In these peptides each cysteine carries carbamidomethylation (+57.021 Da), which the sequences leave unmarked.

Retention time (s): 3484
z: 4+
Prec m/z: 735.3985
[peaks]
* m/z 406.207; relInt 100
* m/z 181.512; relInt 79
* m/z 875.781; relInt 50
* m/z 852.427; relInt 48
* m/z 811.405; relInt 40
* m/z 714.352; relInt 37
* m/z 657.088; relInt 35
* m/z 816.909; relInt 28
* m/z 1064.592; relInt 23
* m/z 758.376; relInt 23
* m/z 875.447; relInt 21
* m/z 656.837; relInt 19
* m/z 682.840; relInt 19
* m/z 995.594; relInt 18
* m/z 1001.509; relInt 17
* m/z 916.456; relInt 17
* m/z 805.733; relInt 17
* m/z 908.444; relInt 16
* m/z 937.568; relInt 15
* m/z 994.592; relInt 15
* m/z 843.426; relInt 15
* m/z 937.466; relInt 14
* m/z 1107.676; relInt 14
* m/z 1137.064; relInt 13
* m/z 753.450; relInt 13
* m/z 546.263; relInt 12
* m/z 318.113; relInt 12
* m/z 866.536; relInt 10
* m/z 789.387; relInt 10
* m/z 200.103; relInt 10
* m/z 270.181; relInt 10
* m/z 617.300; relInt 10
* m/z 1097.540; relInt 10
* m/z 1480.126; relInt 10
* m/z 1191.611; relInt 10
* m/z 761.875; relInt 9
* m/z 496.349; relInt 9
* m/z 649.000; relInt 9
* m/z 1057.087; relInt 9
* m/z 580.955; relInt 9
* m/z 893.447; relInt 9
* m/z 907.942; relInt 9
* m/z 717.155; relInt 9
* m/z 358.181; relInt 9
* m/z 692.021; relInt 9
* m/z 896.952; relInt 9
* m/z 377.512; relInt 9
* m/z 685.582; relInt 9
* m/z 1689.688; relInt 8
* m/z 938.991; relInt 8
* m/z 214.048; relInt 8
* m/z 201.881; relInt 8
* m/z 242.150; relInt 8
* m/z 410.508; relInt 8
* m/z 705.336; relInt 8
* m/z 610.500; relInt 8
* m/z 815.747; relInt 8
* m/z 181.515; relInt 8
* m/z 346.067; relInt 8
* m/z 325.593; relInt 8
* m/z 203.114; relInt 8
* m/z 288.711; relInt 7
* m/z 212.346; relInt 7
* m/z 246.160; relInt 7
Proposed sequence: LGVLLQELAGLQADIVHTQQPPAGGAERG
Reliability: 0.90
Mods: none
Molecular formula: C128H212N38O41
Precursor error: -0.8 ppm
Intensity explained: 48%
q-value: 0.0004
From protein: Uncharacterized protein (CHLRE_10g438350v5, A0A2K3DAB8)
Species: Chlamydomonas reinhardtii
Peak assignments: y9^2+ 406.21, y17^2+ 852.43, y9 811.41, y8 714.35, y16^2+ 816.91, b20^2+ 1064.59, b10 iso1 995.59, y20^2+ 1001.51, y18^2+ 916.46, y18-17^2+ iso1 908.44, b9 937.57, b10 994.59, y17-18^2+ 843.43, b11 1107.68, b7 753.45, y6 546.26, b8 866.54, int. QA 200.10, b3 270.18, y7 617.30, b5 496.35, y19^3+ 649.00, y18-17^2+ 907.94, int. LQ 242.15

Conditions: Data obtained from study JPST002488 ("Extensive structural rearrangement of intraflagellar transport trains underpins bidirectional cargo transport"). Sample: Chlamydomonas reinhardtii. Deciliated cilia cross-linked in situ with 1 mM DSSO, acetone precipitated, reduced, alkylated, digested with trypsin/LysC, C18 desalted, fractionated by Superdex 30 size exclusion chromatography; Orbitrap Eclipse LC-MS with FAIMS at several compensation voltages. Proteins were proteolysed with trypsin. Instrument for these spectra: Orbitrap Eclipse.